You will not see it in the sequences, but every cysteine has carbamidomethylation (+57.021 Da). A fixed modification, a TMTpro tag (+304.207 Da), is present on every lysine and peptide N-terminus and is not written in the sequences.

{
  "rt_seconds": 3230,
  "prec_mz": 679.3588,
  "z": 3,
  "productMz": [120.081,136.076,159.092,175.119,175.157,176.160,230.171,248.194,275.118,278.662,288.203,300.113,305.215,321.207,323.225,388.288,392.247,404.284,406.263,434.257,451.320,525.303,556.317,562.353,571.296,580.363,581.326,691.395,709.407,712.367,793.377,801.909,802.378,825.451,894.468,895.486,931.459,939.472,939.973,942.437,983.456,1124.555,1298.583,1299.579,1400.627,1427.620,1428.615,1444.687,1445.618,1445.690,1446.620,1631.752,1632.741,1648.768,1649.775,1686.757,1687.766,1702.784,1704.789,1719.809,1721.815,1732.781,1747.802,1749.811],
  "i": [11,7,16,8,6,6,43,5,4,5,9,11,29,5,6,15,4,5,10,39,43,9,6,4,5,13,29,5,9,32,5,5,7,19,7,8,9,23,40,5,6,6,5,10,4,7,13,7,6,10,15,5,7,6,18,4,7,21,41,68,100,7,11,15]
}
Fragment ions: y1 +K at 451.320, y2 +E at 580.363, y3 +E at 709.407, y4 +W at 895.486, y9^2 at 801.909, b1 +E at 434.257, b2 +F at 581.326, b3 +M at 712.367, b4 +L at 825.451, b6^2 +CR at 571.296, b9^2 +WEE at 793.377, y2-18 at 562.353, y3-18 at 691.395, b6-17 at 1124.555, a1 at 406.263, Imm-F at 120.081, Imm-W at 159.092, intact tag at 305.215
Peptide: EFMLCRWEEK
Match confidence: near certain
Formula: C79[13C]14H144N18[15N]4O24S2; Calculated monoisotopic mass: 2035.0516 Da; Error: +1.4 ppm; Cleavages seen: 8 of 9; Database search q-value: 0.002; Species: Rattus norvegicus; Neutral mass: 2035.055 Da

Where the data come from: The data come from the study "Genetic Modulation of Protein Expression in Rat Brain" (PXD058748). Species sampled: Rattus norvegicus. Protein digestion was performed with trypsin. Spectra were acquired by HCD fragmentation; the instrument was Orbitrap Fusion.